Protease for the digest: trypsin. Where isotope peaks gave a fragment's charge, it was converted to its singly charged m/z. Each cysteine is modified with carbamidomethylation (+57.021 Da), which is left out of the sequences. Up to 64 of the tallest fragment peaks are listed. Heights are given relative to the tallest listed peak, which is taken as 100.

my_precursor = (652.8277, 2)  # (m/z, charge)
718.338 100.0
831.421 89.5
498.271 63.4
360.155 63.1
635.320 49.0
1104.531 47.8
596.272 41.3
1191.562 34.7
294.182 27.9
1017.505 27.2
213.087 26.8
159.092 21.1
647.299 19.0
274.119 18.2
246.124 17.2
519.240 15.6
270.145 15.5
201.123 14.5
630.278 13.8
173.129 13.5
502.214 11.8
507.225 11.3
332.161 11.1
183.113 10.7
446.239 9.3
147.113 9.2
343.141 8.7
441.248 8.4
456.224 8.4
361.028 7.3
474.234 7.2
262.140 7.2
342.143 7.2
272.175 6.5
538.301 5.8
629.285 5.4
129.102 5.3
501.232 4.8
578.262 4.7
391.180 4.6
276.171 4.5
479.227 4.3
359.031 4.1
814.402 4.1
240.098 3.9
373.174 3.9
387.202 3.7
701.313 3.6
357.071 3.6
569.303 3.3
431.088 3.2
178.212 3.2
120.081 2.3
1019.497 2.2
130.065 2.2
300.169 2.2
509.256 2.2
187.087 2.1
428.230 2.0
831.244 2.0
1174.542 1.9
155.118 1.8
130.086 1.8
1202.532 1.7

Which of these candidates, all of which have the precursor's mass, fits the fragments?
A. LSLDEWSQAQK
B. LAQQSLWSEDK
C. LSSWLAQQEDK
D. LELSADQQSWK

LSSWLAQQEDK, labeled C.

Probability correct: 0.99
Assigned peaks: y1-H2O at 129.102, y1-NH3 at 130.086, y1 at 147.113, imm(W) at 159.092, a2 at 173.129, b2-H2O at 183.113, b2 at 201.123, int SW-CO at 246.124, y2 at 262.140, b3-H2O at 270.145, int WL-CO at 272.175, int SW at 274.119, int WL at 300.169, y3-H2O at 373.174, int SWL at 387.202, y3 at 391.180, int LAQQ at 441.248, a4 at 446.239, b4-H2O at 456.224, b4 at 474.234, y4-H2O at 501.232, y4-NH3 at 502.214, y8^2 at 509.256, y4 at 519.240, b5-H2O at 569.303, y5-H2O at 629.285, y5-NH3 at 630.278, y5 at 647.299, y6-NH3 at 701.313, y6 at 718.338, y7-NH3 at 814.402, y7 at 831.421, y8 at 1017.505, y9 at 1104.531, y10-NH3 at 1174.542, y10 at 1191.562